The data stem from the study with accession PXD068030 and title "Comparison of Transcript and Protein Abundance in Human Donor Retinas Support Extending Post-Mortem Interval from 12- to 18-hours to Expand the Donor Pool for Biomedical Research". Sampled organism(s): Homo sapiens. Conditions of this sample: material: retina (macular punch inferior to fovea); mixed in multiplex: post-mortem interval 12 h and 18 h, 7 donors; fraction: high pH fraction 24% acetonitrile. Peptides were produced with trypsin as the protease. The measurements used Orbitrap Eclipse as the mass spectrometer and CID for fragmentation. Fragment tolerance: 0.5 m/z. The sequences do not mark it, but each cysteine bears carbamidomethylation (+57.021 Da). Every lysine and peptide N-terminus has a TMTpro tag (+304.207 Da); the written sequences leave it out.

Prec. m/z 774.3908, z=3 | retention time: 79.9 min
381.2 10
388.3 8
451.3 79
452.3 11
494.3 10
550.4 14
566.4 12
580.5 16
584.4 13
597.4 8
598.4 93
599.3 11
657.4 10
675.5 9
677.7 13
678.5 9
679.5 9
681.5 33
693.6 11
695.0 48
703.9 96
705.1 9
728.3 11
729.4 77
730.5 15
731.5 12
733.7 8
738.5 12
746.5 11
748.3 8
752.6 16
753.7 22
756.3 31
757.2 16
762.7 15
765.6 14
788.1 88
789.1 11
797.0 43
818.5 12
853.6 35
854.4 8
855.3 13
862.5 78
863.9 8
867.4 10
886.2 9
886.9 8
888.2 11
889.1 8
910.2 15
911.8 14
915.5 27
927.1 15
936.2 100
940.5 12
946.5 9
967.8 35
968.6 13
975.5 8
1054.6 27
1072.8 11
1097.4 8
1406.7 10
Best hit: SPLEDETDNTWMFK, probability 0.99
PTMs: only the fixed ones; Formula: C91[13C]14H159N19[15N]4O33S; Monoisotopic mass: 2320.1542 Da; Mass error: -1.6 ppm; Cleavages seen: 6 of 13; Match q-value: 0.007; Source protein: Uncharacterized protein KIAA1671 (KIAA1671, Q9BY89); Position in protein: 1675-1688; Measured neutral mass: 2320.151 Da
Labelled peaks:
451.3 y1+
598.4 y2+
729.4 y3+
915.5 y4+
738.5 y9++
975.5 b6+
1406.7 b10+
703.9 b10++
797.0 b11++
862.5 b12++
936.2 b13++
580.5 y2-H2O+
584.4 b3-H2O+
695.0 b10-H2O++
788.1 b11-H2O++
853.6 b12-H2O++
927.1 b13-H2O++
818.5 a5+
452.3 y1+ M+1
599.3 y2+ M+1
730.5 y3+ M+1